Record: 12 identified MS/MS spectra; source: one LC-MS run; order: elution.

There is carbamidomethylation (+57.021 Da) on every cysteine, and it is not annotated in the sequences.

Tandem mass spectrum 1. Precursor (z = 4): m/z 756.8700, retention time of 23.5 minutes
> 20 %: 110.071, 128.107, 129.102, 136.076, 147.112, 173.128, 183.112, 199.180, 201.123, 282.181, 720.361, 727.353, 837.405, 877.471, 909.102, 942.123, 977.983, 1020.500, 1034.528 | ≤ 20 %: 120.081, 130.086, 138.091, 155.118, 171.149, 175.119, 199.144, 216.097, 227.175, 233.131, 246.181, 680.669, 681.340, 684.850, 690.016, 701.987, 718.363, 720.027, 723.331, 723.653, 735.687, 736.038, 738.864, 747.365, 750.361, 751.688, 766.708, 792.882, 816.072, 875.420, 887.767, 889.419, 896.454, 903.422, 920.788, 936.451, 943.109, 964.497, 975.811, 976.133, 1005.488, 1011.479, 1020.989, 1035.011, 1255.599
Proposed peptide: VTVTNPDTGRYVHKDETM[Oxidation]SPSTAFQVK, 0.90
Identified fragments:
ion	m/z
immonium H	110.071
immonium F	120.081
y1-H2O	129.102
y1-NH3	130.086
immonium Y	136.076
y1	147.112
a2	173.128
b2-H2O	183.112
b2	201.123
TN internal	216.097
y2	246.181
b3-H2O	282.181
b7	727.353
y20(3+)	766.708
y14(2+)	792.882
y22(3+)	837.405
y23(3+)	875.420
y8	877.471
y24(3+)	909.102
y25(3+)	942.123
y9	964.497
y26(3+)	975.811
y22(2+)	1255.599

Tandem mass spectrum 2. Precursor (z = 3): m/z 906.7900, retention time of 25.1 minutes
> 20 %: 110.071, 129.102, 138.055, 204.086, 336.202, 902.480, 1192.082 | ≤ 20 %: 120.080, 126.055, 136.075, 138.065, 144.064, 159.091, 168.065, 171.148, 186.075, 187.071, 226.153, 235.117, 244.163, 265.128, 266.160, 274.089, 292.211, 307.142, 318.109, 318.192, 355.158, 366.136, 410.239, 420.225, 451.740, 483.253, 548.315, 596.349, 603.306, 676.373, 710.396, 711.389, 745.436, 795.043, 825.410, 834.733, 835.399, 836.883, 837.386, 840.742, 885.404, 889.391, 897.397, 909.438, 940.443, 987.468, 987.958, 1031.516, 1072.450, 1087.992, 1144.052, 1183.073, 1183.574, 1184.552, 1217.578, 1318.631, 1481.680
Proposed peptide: VVHPLAQPKAEDDTWEPEQKLCK, 0.90
Identified fragments:
ion	m/z
immonium H	110.071
y1-H2O	129.102
immonium W	159.091
a2	171.148
PK internal	226.153
HP internal	235.117
y2	307.142
b3-H2O	318.192
b3	336.202
PEQ internal	355.158
PLAQ internal	410.239
y3	420.225
y7(2+)	451.740
PEQK internal	483.253
y4	548.315
y5	676.373
b7	745.436
y21(3+)	840.742
y7	902.480
y16(2+)	987.468
y8	1031.516
y20-H2O(2+)	1183.073
y20-NH3(2+)	1183.574
y20(2+)	1192.082
y9	1217.578
y10	1318.631

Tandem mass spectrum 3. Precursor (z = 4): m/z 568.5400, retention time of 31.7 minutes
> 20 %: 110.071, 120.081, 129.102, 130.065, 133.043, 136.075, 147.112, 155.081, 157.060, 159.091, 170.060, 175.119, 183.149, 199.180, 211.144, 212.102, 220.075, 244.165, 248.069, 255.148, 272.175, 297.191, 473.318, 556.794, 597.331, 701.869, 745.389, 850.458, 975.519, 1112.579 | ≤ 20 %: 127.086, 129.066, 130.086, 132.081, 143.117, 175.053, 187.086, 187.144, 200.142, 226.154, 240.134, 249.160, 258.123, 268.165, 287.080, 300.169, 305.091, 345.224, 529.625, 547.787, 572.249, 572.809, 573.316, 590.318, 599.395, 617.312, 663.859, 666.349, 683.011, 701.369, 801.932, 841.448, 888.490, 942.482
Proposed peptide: CSGPGLPLYTLHSSVNDKGLR, 0.90
Identified fragments:
ion	m/z
immonium H	110.071
a1	133.043
immonium Y	136.075
y1	175.119
GPG internal	212.102
a2	220.075
b2	248.069
PGL internal	268.165
b3-H2O	287.080
b3	305.091
y3	345.224
y4	473.318
y10-H2O(2+)	547.787
y10(2+)	556.794
b6	572.249
y12(2+)	663.859
y13(2+)	745.389
y14(2+)	801.932
y15-H2O(2+)	841.448
y15(2+)	850.458
y8	888.490
y9	975.519
y10	1112.579

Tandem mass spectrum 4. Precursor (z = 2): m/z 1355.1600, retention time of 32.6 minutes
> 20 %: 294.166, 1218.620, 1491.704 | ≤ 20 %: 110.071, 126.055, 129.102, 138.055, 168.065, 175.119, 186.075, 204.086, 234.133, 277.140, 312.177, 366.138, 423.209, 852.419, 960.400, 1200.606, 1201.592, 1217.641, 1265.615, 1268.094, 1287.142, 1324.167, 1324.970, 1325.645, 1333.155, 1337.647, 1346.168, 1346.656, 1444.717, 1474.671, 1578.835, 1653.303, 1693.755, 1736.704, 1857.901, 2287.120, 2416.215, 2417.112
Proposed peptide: HRQ[Deamidated]GPVNLLSDPEQGVEVTGQYER, 0.85; else something unlisted, 0.15
Identified fragments:
ion	m/z
immonium H	110.071
y1	175.119
b2-NH3	277.140
b2	294.166
b3	423.209
y7	852.419
b11-H2O	1200.606
b11-NH3	1201.592
b11	1218.620
y11	1265.615
b23(2+)	1268.094
precursor-H2O(2+)	1346.168
precursor-NH3(2+)	1346.656
b13	1444.717
y13-NH3	1474.671
y13	1491.704
y15	1693.755
b17	1857.901
y21	2287.120

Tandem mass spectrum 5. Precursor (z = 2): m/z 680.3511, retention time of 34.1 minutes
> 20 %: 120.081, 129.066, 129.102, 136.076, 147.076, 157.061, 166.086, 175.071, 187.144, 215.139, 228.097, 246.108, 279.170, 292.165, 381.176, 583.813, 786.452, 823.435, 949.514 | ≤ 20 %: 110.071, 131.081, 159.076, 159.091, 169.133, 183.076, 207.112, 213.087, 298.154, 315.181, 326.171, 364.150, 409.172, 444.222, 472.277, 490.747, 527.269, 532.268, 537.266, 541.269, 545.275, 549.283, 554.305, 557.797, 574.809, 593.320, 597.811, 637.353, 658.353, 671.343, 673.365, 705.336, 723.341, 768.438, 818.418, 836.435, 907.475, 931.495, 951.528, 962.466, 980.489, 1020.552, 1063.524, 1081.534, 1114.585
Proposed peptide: SSAYKWKETLF, 0.99
Identified fragments:
ion	m/z
immonium F	120.081
SA-CO internal	131.081
immonium Y	136.076
a2	147.076
b2-H2O	157.061
SA internal	159.076
immonium W	159.091
y1	166.086
b2	175.071
TL-CO internal	187.144
TL internal	215.139
b3-H2O	228.097
b3	246.108
y2	279.170
YK internal	292.165
KW internal	315.181
a4	381.176
b4	409.172
WKE internal	444.222
KETL internal	472.277
b8(2+)	490.747
b9-H2O(2+)	532.268
b5	537.266
b9(2+)	541.269
WKET internal	545.275
y8-NH3(2+)	549.283
y8(2+)	557.797
y9(2+)	593.320
b10(2+)	597.811
y5	637.353
precursor-H2O(2+)	671.343
b6-H2O	705.336
b6	723.341
y6	823.435
y7	951.528
b8-H2O	962.466
b8	980.489
b9-H2O	1063.524
b9	1081.534
y8	1114.585

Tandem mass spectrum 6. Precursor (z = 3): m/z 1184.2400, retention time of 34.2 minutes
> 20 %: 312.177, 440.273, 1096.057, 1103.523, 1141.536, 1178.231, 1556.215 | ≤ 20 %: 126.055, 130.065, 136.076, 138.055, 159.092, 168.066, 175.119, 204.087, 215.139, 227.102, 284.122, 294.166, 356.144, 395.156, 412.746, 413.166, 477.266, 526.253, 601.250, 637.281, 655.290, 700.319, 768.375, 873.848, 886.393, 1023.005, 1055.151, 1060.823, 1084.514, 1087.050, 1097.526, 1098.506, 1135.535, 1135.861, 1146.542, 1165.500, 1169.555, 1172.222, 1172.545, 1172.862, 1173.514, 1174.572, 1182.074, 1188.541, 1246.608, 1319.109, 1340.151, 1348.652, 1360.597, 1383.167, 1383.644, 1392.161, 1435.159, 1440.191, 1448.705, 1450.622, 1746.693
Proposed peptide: LEGPEEISGFEGDTVSLQCTYREELRDHRK, 0.90
Identified fragments:
ion	m/z
immonium Y	136.076
a2	215.139
PE internal	227.102
EGP internal	284.122
HR internal	294.166
PEE internal	356.144
y6(2+)	412.746
EGPE internal	413.166
y3	440.273
y7(2+)	477.266
b5	526.253
b6-H2O	637.281
b6	655.290
b7	768.375
y27(3+)	1084.514
y17-H2O(2+)	1087.050
y17(2+)	1096.057
y28(3+)	1103.523
y29(3+)	1146.542
precursor-H2O(3+)	1178.231
y19(2+)	1182.074
b11	1188.541
y20(2+)	1246.608
y22-NH3(2+)	1340.151
y22(2+)	1348.652
b13	1360.597
y23-H2O(2+)	1383.167
y23-NH3(2+)	1383.644
y23(2+)	1392.161
y24-NH3(2+)	1440.191
y24(2+)	1448.705
b27(2+)	1556.215

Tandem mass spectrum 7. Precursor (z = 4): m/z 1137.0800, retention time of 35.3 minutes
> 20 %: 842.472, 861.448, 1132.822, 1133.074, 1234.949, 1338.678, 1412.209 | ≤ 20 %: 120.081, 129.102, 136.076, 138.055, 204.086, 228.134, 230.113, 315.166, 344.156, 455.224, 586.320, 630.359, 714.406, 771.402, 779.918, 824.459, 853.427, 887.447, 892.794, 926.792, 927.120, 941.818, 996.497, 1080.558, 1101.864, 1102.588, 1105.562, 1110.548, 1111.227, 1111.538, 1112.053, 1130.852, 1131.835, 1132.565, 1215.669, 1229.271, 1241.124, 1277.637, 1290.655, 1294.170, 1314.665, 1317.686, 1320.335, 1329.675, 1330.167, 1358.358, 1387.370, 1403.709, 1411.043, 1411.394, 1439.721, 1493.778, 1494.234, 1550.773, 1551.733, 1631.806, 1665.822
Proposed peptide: LNSASLKQPYITQNYFPVGTVVEYECRPGYRREPSLSPK as its M+1 isotope, 0.85; else something unlisted, 0.15
Identified fragments:
ion	m/z
immonium F	120.081
y1-H2O	129.102
immonium Y	136.076
b2	228.134
TQ internal	230.113
b3	315.166
TQN internal	344.156
b5-H2O	455.224
b6	586.320
b7	714.406
b14-NH3(2+)	771.402
b14(2+)	779.918
b8-H2O	824.459
b8	842.472
b15(2+)	861.448
y23(3+)	892.794
y24(3+)	941.818
b10	1102.588
y28(3+)	1110.548
y18(2+)	1112.053
precursor-NH3(4+)	1132.565
precursor-NH3(4+)+i	1132.822
precursor-NH3(4+)+2i	1133.074
b11	1215.669
y31(3+)	1234.949
y32(3+)	1277.637
y33(3+)	1320.335
y23-H2O(2+)	1329.675
y23-NH3(2+)	1330.167
y23(2+)	1338.678
y24-NH3(2+)	1403.709
y24(2+)	1412.209
y37(3+)	1439.721
y26(2+)	1550.773

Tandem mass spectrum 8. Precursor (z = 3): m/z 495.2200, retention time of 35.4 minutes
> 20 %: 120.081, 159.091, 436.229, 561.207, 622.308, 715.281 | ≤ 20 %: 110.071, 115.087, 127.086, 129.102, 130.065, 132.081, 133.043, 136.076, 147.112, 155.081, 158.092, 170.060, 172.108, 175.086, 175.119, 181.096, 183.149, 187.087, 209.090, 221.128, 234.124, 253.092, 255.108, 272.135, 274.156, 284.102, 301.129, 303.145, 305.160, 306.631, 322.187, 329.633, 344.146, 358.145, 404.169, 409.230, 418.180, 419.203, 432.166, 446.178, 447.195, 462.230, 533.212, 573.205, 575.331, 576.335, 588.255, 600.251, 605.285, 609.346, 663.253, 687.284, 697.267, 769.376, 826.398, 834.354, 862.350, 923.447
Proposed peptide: DRCEPGFWNFR, 0.90
Identified fragments:
ion	m/z
immonium F	120.081
PG-CO internal	127.086
immonium C(cam)	133.043
PG internal	155.081
y1-NH3	158.092
immonium W	159.091
y1	175.119
b2-NH3	255.108
b2	272.135
WN internal	301.129
y4-NH3(2+)	303.145
y2-NH3	305.160
y2	322.187
b5(2+)	329.633
b6(2+)	358.145
a3	404.169
y3-NH3	419.203
b3	432.166
y3	436.229
RCE internal	446.178
y7(2+)	462.230
a4	533.212
b4	561.207
y4-NH3	605.285
y4	622.308
a6	687.284
b6-H2O	697.267
b6	715.281
y5	769.376
y6	826.398
a7	834.354
b7	862.350
y7	923.447

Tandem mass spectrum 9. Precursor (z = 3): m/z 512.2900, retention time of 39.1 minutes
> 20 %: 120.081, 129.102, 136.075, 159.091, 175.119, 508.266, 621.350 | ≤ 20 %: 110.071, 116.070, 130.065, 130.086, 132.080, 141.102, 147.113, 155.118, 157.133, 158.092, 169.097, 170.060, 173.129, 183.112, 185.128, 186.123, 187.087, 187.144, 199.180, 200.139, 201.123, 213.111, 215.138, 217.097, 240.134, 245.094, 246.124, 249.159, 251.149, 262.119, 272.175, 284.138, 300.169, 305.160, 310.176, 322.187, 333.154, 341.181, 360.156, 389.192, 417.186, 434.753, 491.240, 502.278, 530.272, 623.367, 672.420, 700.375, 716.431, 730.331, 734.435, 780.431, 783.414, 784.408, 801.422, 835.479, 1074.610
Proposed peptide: FNAKPAATIIWFR, 0.99
Identified fragments:
ion	m/z
immonium F	120.081
PA-CO internal	141.102
y1-NH3	158.092
immonium W	159.091
PA internal	169.097
y1	175.119
TI-CO internal	187.144
AK internal	200.139
TI internal	215.138
PAA internal	240.134
b2-NH3	245.094
y3-NH3(2+)	246.124
b2	262.119
IW-CO internal	272.175
IW internal	300.169
a3	305.160
y2	322.187
b3	333.154
PAAT internal	341.181
y3-NH3	491.240
y3	508.266
y4	621.350
b7	700.375
y5	734.435
b8-H2O	783.414
b8-NH3	784.408
b8	801.422
y6	835.479
y9	1074.610

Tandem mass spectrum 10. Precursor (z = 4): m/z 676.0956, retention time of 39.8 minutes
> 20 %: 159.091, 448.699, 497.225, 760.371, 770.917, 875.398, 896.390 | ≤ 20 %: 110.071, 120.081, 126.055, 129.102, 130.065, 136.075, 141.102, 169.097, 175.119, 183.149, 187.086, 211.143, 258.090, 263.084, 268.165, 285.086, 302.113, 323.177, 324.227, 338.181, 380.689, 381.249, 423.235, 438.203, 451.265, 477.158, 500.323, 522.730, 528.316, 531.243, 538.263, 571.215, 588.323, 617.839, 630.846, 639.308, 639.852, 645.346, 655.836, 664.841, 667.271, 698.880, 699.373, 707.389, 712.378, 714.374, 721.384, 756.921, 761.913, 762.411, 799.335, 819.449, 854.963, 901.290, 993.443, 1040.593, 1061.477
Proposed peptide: LPLGFLYVHHTYVPAPPCTDFTR, 0.99
Identified fragments:
ion	m/z
immonium H	110.071
immonium F	120.081
immonium Y	136.075
PA-CO internal	141.102
PA internal	169.097
y1	175.119
a2	183.149
b2	211.143
PC internal	258.090
PLG internal	268.165
b3	324.227
b4	381.249
y3	423.235
y7(2+)	448.699
y8(2+)	497.225
a5	500.323
b5	528.316
y4	538.263
PPCTD internal	571.215
b11-H2O(2+)	630.846
y5	639.308
b11(2+)	639.852
b12-H2O(2+)	712.378
b12(2+)	721.384
b13-H2O(2+)	761.913
b13-H2O(2+)+i	762.411
b13(2+)	770.917
y6	799.335
b14(2+)	819.449
b15(2+)	854.963
y7	896.390
y8	993.443
b9	1040.593

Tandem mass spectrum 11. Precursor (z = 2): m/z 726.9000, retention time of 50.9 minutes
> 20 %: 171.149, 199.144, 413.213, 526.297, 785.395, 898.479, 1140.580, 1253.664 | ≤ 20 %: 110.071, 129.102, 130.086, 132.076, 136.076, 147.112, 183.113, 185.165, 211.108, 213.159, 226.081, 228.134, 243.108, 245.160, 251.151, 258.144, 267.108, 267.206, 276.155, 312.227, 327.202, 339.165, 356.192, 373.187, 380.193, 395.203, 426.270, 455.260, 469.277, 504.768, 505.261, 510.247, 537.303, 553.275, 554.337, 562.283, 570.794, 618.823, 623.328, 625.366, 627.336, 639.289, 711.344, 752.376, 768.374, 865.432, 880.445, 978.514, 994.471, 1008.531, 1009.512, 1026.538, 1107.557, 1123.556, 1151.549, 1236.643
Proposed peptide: VVLNQLCVLHEK as its M+1 isotope, 0.90
Identified fragments:
ion	m/z
immonium H	110.071
y1-H2O	129.102
y1-NH3	130.086
y1	147.112
a2	171.149
VL-CO internal	185.165
b2	199.144
VL internal	213.159
LN internal	228.134
NQ internal	243.108
LH internal	251.151
y2-H2O	258.144
HE internal	267.108
y2	276.155
b3	312.227
VLN internal	327.202
LNQ internal	356.192
LCV internal	373.187
LHE internal	380.193
y3-H2O	395.203
y3	413.213
b4	426.270
VLNQ internal	455.260
LNQL internal	469.277
y8-H2O(2+)	504.768
y8-NH3(2+)	505.261
CVLH internal	510.247
y4	526.297
b5-NH3	537.303
y9-NH3(2+)	562.283
y9(2+)	570.794
y10-NH3(2+)	618.823
y5	625.366
y10(2+)	627.336
y6-NH3	768.374
y6	785.395
y7	898.479
y8-H2O	1008.531
y8-NH3	1009.512
y8	1026.538
y9-NH3	1123.556
y9	1140.580
y10-NH3	1236.643
y10	1253.664

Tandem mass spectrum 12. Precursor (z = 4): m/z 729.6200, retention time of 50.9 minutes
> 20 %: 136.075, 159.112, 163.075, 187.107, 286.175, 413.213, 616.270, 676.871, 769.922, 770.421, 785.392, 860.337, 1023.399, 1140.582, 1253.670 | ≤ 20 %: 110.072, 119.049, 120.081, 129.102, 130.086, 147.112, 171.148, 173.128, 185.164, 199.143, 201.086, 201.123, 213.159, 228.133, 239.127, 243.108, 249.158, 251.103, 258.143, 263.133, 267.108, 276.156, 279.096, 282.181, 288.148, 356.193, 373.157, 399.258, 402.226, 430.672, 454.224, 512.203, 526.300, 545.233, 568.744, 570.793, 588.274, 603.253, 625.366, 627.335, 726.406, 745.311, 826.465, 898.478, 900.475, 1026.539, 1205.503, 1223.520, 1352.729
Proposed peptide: [Acetyl]-AKRMPCAEDYLSVVLNQLCVLHEK, 0.98
Identified fragments:
ion	m/z
immonium H	110.072
y1-H2O	129.102
y1-NH3	130.086
immonium Y	136.075
y1	147.112
SV-CO internal	159.112
VV-CO internal	171.148
LS-CO internal	173.128
VL-CO internal	185.164
SV internal	187.107
VV internal	199.143
AE internal	201.086
LS internal	201.123
VL internal	213.159
LN internal	228.133
NQ internal	243.108
DY-CO internal	251.103
y2-H2O	258.143
HE internal	267.108
y2	276.156
DY internal	279.096
SVV internal	286.175
RM internal	288.148
LNQ internal	356.193
LSVV internal	399.258
y3	413.213
y4	526.300
RMPC internal	545.233
y9(2+)	570.793
y5	625.366
y10(2+)	627.335
y11(2+)	676.871
y12(2+)	726.406
y13(2+)	769.922
y13(2+)+i	770.421
y6	785.392
y14(2+)	826.465
y7	898.478
y8	1026.539
y9	1140.582
y10	1253.670
y11	1352.729

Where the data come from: The sample derives from Homo sapiens. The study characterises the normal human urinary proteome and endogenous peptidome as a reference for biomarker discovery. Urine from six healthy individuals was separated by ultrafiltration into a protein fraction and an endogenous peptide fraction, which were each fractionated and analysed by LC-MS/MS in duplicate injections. The technique used to fragment the peptides was HCD.